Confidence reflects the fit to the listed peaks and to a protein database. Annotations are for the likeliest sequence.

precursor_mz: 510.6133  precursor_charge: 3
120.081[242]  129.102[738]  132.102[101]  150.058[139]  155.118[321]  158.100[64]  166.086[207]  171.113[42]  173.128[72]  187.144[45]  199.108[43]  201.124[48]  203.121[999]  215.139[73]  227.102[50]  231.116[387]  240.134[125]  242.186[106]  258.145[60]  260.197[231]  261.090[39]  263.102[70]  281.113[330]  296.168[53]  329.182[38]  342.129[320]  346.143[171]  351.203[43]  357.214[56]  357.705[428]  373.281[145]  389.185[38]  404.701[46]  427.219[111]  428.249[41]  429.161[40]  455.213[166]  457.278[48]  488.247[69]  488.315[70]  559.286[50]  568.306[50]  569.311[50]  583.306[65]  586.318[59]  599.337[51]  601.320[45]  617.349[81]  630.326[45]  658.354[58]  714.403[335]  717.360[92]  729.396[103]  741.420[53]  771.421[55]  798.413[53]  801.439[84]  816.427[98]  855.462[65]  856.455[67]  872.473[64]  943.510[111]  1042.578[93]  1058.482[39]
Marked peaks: 132.102 = y1, 171.113 = internal VA, 187.144 = y3^2+, 199.108 = internal PE-CO, 203.121 = a2, 227.102 = internal PE, 231.116 = b2, 240.134 = internal EK-H2O, 242.186 = y2-H2O, 258.145 = internal EK, 260.197 = y2, 261.090 = internal ME, 329.182 = internal VAAS, 342.129 = internal PED, 357.214 = internal EKV, 357.705 = y6^2+, 373.281 = y3, 389.185 = internal MEK, 428.249 = internal EKVA, 429.161 = internal SPED, 455.213 = internal PEDI, 569.311 = b5-H2O, 583.306 = internal PEDIK, 599.337 = y5-H2O, 617.349 = y5, 658.354 = b6, 714.403 = y6, 729.396 = b7, 798.413 = b8-H2O, 801.439 = y7, 816.427 = b8, 872.473 = y8, 943.510 = y9, 1042.578 = y10
Peptide call: VMEKVAASPEDIKL
Certainty: 99%
Modifications: none
Chemical formula: C67H116N16O22S
Calculated monoisotopic mass: 1528.8171 Da
Bonds covered: 10 of 13
Protein match: Small ribosomal subunit protein mS27 (MRPS27, Q92552)
Taxon: Homo sapiens
Specificity: one end was not made by the enzyme
Residues whose order the peaks leave open: V1-M2, E3-K4, E10-D11

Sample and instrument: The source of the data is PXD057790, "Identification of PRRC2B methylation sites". The sample material stems from Homo sapiens. Sample details: strain: HEK 293T; extract: chymotrypsin digest. The peptides come from proteins digested with chymotrypsin. The measurements used Q Exactive as the mass spectrometer and HCD for fragmentation.